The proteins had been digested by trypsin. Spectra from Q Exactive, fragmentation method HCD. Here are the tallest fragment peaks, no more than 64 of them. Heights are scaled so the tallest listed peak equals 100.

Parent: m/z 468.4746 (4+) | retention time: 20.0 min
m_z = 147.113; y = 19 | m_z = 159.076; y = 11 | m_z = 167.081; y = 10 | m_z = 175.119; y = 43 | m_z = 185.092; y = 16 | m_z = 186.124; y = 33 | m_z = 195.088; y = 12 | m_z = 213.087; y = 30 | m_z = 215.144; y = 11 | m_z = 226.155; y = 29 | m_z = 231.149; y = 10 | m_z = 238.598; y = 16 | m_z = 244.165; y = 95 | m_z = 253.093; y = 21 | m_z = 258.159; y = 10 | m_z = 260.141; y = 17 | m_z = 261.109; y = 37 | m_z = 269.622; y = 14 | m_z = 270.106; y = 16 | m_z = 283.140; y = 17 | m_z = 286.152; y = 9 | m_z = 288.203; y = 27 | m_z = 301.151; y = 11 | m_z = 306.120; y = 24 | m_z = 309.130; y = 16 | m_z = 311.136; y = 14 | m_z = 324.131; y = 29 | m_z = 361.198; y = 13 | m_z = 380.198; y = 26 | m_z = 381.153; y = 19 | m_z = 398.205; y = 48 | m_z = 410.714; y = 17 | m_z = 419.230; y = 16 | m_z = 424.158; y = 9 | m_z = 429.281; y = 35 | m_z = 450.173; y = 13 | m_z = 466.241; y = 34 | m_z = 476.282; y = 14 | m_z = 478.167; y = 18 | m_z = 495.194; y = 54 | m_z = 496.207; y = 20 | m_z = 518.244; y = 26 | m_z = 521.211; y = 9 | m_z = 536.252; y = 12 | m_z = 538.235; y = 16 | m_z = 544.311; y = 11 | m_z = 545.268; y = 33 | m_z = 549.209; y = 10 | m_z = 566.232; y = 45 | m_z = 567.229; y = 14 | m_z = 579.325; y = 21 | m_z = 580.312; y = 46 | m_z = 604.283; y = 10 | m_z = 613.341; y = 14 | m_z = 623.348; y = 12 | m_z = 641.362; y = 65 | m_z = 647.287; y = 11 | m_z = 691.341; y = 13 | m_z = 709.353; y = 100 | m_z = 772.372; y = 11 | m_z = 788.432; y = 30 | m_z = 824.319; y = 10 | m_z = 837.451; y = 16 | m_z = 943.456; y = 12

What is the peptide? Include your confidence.
ADHGNAEEMKFPDGKPK - firm

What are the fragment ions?
mz,ion
147.113,y1+
244.165,y2+
429.281,y4+
215.144,y4++
544.311,y5+
641.362,y6+
788.432,y7+
324.131,b3+
381.153,b4+
495.194,b5+
566.232,b6+
824.319,b8+
226.155,y2-H2O+
623.348,y6-H2O+
306.120,b3-H2O+
478.167,b5-NH3+
549.209,b6-NH3+
159.076,a2+
538.235,a6+
301.151,internal-DGK
309.130,internal-HGN
398.205,internal-PDGK
424.158,internal-DHGN
536.252,internal-EMKF